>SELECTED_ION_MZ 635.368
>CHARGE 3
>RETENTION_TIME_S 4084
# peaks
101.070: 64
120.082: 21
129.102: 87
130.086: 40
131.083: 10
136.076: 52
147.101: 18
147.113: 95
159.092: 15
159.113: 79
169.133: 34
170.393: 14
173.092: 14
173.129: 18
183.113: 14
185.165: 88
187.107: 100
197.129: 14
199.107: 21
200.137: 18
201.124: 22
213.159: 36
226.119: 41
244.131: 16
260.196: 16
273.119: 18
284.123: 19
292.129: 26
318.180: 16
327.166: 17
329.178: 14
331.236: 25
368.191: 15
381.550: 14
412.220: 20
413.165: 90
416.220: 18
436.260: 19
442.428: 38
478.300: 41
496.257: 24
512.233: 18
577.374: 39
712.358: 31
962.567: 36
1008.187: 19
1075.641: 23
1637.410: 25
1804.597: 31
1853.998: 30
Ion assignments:
* 147.113 = y1
* 260.196 = y2
* 331.236 = y3
* 478.300 = y4
* 577.374 = y5
* 962.567 = y9
* 1075.641 = y10
* 187.107 = b2
* 244.131 = b3
* 129.102 = y1-H2O
* 130.086 = y1-NH3
* 226.119 = b3-H2O
* 712.358 = b8-H2O
* 159.113 = a2
* 273.119 = int GTN
* 318.180 = int VFA
* 101.070 = immonium Q
* 120.082 = immonium F
Possible peptides:
1. VSGVTAQSVIGTNIVFAIK (secure)
Mods: none
Chemical formula: C86H146N22O26
Explained intensity: 49%
Precursor neutral mass: 1903.082 Da
Order not fixed by the main ion series: V1-S2, V4-V9, G11-I14

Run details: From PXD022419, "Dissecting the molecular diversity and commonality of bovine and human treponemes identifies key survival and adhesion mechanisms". Sample conditions: material: cell pellet. Proteolysis was carried out with trypsin. Instrument of acquisition: Q Exactive.